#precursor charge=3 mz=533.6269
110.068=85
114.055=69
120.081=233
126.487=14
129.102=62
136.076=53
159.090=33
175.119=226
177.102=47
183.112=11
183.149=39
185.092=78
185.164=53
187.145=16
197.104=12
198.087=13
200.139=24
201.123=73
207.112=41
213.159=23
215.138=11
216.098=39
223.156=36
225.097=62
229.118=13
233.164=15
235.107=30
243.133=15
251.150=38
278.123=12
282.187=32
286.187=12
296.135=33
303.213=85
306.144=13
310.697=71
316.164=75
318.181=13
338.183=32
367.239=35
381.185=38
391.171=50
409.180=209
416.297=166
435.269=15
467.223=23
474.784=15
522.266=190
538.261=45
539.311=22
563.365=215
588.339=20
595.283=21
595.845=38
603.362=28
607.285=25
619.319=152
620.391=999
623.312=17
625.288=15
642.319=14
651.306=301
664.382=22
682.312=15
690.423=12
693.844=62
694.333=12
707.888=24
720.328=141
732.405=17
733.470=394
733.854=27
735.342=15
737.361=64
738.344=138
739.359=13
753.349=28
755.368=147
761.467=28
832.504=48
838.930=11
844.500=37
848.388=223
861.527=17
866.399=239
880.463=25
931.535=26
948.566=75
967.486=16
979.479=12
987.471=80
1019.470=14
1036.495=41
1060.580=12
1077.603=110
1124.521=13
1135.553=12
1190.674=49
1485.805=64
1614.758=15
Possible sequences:
- (+42.01)-AASHIESQLGFLKR	0.99
PTMs: acetylation on the N-terminus
Calculated mass: 1597.8576 Da
Matched intensity: 76%
Protein match: Methyltransferase (SMACR_12810, A0A8S8ZGU1)
Organism: Sordaria macrospora
Order taken from the database: none
Fragment ions:
620.39  y5
733.47  y6
651.31  b6
866.40  b8
120.08  F immonium
175.12  y1
848.39  b8-H2O
563.37  y4
409.18  b4
522.27  b5
416.30  y3
720.33  b7-H2O
738.34  b7
1077.60  y9
303.21  y2
185.09  b2
948.57  y8
310.70  y5++
114.06  b1
1485.81  y13
225.10  internal SH
391.17  b4-H2O
1190.67  y10
1036.50  b10
216.10  internal SQ
251.15  internal HI
381.19  a4
595.85  y10++
844.50  y7-NH3
223.16  internal HI-CO
367.24  y6++
296.14  internal ASH
338.18  internal SHI
282.19  y4++
603.36  y5-NH3
931.54  y8-NH3
200.14  y3-NH3++
707.89  y12++
467.22  internal SHIE
664.38  y11++
539.31  y9++
623.31  a6
861.53  y7
474.78  y8++
243.13  internal IE
1019.47  b10-NH3
198.09  internal SQ-H2O
318.18  internal LGF
197.10  internal SH-CO
286.19  y2-NH3
1060.58  y9-NH3
979.48  b9
278.12  internal ASH-H2O
215.14  internal IE-CO

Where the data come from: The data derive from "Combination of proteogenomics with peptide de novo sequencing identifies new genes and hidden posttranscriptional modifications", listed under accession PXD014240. Source organism: Sordaria macrospora. Sample conditions: strain: R19027 (wild type); genotype: wild type; genome: PRJNA391581; material: mycelium; time: 7 days; medium: BMM liquid medium; method: trypsin digestion, pH 8. Proteins were cut into peptides with trypsin.